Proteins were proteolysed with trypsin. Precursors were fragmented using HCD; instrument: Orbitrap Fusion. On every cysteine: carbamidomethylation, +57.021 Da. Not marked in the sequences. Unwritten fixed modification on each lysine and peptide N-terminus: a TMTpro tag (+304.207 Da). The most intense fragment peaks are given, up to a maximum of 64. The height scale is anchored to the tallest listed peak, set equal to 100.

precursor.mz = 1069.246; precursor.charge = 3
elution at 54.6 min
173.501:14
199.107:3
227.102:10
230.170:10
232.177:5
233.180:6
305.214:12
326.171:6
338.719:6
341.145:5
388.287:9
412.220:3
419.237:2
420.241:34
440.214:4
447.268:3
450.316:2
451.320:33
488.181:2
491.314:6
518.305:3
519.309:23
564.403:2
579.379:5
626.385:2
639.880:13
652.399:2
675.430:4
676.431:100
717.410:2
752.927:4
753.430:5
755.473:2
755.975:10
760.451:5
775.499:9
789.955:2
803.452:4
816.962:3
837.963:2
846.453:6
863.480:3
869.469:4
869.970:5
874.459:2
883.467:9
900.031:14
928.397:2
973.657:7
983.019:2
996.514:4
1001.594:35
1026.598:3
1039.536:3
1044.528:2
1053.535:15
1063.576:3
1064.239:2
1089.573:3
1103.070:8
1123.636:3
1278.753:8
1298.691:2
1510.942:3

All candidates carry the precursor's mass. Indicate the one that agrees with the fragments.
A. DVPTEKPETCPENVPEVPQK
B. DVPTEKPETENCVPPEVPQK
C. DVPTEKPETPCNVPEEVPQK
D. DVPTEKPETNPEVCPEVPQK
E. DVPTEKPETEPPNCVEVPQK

The peptide is DVPTEKPETCPENVPEVPQK (A). Per candidate, the matched b and y ions number 18 for A, 15 for B, 13 for C, 15 for D and 13 for E.

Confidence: 0.99
Ions assigned: 451.320 y1, 579.379 y2, 676.431 y3, 338.719 y3++, 775.499 y4, 1001.594 y6, 420.241 b1, 519.309 b2, 717.410 b4, 846.453 b5, 1278.753 b6, 639.880 b6++, 752.927 b8++, 803.452 b9++, 883.467 b10++, 996.514 b12++, 1053.535 b13++, 1103.070 b14++, 874.459 b10-H2O++, 1044.528 b13-H2O++, 491.314 a2, 1063.576 parent-NH3+++, 199.107 int. PT, 227.102 int. PE, 326.171 int. VPE, 341.145 int. PEN, 440.214 int. PENV, 488.181 int. PETC, 760.451 int. PTEK, 305.214 whole tag, 753.430 b8++ M+1